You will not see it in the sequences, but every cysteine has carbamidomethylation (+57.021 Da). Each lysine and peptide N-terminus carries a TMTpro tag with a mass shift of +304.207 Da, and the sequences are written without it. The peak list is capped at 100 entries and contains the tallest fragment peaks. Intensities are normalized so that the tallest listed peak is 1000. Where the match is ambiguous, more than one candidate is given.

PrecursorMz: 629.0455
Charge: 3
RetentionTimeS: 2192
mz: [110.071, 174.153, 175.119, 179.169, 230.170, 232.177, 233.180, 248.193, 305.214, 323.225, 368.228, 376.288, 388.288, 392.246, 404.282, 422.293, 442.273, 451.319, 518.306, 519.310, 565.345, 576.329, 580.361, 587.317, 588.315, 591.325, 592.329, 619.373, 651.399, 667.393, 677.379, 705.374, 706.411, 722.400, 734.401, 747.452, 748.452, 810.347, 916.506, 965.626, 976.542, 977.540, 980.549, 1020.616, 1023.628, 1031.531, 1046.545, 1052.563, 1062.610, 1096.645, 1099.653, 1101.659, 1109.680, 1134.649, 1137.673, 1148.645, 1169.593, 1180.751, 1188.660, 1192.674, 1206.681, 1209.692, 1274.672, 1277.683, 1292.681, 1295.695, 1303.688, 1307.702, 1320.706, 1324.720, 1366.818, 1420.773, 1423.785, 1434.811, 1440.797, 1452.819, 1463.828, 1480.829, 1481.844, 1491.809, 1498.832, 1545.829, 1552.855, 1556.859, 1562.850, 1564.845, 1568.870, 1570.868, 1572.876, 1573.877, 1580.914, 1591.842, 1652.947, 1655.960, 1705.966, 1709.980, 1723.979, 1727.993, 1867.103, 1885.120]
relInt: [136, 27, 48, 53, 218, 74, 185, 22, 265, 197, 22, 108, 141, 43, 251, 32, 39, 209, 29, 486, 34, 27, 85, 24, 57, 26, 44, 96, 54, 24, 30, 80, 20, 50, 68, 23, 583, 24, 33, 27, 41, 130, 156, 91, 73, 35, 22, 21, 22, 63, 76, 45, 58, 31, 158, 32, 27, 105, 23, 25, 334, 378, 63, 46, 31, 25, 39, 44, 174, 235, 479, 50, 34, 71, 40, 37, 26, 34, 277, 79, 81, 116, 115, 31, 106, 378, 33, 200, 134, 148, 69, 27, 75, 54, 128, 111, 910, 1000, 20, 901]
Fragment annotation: [(451.319, "y1 +K"), (580.361, "y2 +E"), (651.399, "y3 +A"), (748.452, "y4 +P"), (1180.751, "y5 +K"), (1366.818, "y7 +GE"), (1481.844, "y8 +D"), (404.282, "b1 +V"), (519.310, "b2 +D"), (576.329, "b3 +G"), (705.374, "b4 +E"), (1137.673, "b5 +K"), (1434.811, "b8 +PAE"), (1463.828, "y8-18"), (376.288, "a1"), (677.379, "a4"), (1109.680, "a5"), (1885.120, "prec"), (619.373, "int(GEK)"), (734.401, "int(DGEK)"), (305.214, "intact tag")]
Best candidate: VDGEKPAEK [0.99]
Modifications: only the fixed ones; Elemental formula: C65[13C]21H144N14[15N]6O25; Calculated monoisotopic mass: 1884.1138 Da; Precursor error: +0.5 ppm; Cleavages seen: 8 of 8; From protein: Ras-related protein Rab-27B (Rab27b, Q99P74); Location: 206-214

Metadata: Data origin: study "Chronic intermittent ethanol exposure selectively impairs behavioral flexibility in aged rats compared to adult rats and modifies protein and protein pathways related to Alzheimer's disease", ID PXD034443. The specimen is from Rattus norvegicus. Conditions of this sample: material: hippocampus; time: aged (70 weeks old at start); tmt mix: ethanol gavage and water gavage rats; fraction: 24. Proteolysis was carried out with trypsin. The mass spectrometer used for acquisition was Q Exactive HF.